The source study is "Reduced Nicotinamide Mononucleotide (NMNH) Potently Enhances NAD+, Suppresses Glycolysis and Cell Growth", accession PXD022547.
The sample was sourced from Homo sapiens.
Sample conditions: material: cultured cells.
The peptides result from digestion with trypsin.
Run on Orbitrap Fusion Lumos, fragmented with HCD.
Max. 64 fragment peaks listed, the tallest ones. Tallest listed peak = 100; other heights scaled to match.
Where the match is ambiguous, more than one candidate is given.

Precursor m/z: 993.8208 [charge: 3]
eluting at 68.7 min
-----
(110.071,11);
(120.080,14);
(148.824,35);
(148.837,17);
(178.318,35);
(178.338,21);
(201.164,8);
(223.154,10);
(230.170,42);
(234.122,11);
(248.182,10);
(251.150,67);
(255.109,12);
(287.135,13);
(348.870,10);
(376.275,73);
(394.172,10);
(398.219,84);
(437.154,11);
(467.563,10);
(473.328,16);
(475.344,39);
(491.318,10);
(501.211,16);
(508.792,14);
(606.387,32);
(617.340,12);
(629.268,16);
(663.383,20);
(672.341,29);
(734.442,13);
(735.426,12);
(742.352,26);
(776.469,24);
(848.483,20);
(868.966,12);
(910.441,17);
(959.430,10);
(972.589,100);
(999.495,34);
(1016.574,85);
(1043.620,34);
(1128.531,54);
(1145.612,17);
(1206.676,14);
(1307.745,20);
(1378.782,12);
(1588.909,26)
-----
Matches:
  AYHEQLSVAEITNAC(cam)FEPANQMVK(tmt), probability 99%
Chemical formula: C127[13C]4H204N33[15N]O41S2
Theoretical neutral mass: 2978.4469 Da
Error: -2.1 ppm
Intensity explained: 43%
Backbone bonds with an ion: 12 of 23
Precursor neutral mass: 2978.441 Da
Order not shown by the fragments: A1-E4, S7-A9, I11-F16, P18-A19
Annotation: 1016.574 = y7, 376.275 = y1, 1128.531 = b10, 230.170 = whole tag, 475.344 = y2, 999.495 = b9, 606.387 = y3, 742.352 = b6, 848.483 = y5, 1145.612 = y8, 910.441 = b8-H2O, 629.268 = b5, 501.211 = b4, 120.080 = imm F, 508.792 = y7²⁺, 734.442 = y4, 287.135 = int. TNA, 110.071 = imm H